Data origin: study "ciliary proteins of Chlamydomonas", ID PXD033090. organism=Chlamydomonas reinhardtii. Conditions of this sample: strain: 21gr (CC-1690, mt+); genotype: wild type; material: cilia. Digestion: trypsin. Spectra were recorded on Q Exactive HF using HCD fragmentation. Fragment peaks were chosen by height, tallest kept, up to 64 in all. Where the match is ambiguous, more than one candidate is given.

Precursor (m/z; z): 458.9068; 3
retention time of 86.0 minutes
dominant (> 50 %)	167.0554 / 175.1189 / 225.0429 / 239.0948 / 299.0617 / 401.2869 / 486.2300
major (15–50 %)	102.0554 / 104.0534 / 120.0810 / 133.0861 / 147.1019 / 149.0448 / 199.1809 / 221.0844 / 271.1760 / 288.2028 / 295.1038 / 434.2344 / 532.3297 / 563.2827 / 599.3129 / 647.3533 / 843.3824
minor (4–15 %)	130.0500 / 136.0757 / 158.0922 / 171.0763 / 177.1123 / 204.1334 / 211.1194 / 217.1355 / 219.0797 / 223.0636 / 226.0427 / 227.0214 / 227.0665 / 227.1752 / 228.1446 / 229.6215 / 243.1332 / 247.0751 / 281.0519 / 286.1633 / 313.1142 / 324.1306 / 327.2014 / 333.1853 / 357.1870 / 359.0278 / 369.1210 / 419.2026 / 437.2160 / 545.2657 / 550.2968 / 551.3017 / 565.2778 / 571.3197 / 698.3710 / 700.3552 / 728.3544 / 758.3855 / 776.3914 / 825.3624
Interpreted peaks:
immonium E	102.0554
immonium M	104.0534
y1-NH3	158.0922
y1	175.1189
b2-NH3	211.1194
b2	228.1446
y2-NH3	271.1760
y2	288.2028
b3	357.1870
y3	401.2869
b4	486.2300
y4	532.3297
y9-H2O²⁺	565.2778
a5	571.3197
b5	599.3129
y5	647.3533
b6	728.3544
y6-H2O	758.3855
y6	776.3914
b7	843.3824
Putative IDs: {"AREELEDMILR": "confident"}
Calculated monoisotopic mass: 1373.6973 Da; Cleavages seen: 9 of 10; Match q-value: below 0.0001; Residues whose order the peaks leave open: A1-R2
Likely also present: EHGLIFLETSAR, charge 3, m/z 458.25; its peaks: b3 324.1306, y3 333.1853, y4 434.2344, b4 437.2160, b5 550.2968